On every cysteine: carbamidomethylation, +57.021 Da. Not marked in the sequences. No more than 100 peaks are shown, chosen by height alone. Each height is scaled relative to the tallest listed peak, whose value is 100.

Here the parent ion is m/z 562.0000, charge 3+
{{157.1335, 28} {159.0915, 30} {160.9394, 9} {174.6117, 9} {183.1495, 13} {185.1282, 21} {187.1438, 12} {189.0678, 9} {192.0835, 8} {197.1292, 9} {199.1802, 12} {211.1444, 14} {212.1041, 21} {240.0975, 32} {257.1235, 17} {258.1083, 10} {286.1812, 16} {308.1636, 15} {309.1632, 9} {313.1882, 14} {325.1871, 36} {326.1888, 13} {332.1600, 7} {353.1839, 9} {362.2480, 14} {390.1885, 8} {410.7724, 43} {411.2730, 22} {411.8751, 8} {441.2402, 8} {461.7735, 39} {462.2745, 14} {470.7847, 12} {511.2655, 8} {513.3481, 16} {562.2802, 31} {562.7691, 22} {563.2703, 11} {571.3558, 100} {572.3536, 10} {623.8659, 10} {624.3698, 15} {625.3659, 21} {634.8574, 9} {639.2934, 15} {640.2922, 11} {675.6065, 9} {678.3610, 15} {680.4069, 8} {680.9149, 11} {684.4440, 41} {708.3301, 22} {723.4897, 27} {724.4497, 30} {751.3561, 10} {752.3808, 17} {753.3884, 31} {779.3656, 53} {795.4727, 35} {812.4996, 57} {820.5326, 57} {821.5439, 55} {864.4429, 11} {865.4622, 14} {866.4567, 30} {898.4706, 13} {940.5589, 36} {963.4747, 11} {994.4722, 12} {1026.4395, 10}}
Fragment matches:
* 513.3481 = y4
* 723.4897 = y6
* 362.2480 = y6^2+
* 820.5326 = y7
* 410.7724 = y7^2+
* 623.8659 = y12^2+
* 680.4069 = y13^2+
* 212.1041 = b2
* 325.1871 = b3
* 864.4429 = b9
* 286.1812 = y2-NH3
* 308.1636 = b3-NH3
* 326.1888 = b3 M+1
* 411.2730 = y7^2+ M+1
* 680.9149 = y13^2+ M+1
Plausible peptides:
* NPLIGGPSQPPLPLRK [90%]
Modified residues: none; Calculated mass: 1682.9832 Da; Error: -3.0 ppm; Share of listed intensity explained: 22%; Bond coverage: 6 of 15; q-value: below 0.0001; Neutral mass: 1682.978 Da
Likely co-fragmented peptide: ALQQLPLSVR/2 at m/z 562.84, with b2 185.1282, b3 313.1882, y5 571.3558, y7 812.4996, y8 940.5589

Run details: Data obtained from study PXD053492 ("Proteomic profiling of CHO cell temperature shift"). The sample is from Cricetulus griseus. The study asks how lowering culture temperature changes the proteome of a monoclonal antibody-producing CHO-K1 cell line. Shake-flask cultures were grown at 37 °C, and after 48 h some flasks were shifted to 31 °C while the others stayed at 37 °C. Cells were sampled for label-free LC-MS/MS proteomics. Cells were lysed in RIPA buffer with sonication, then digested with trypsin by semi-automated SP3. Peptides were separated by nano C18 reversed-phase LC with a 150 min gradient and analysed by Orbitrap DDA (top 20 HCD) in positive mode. The digest was prepared with trypsin. Acquired on Orbitrap Eclipse with HCD.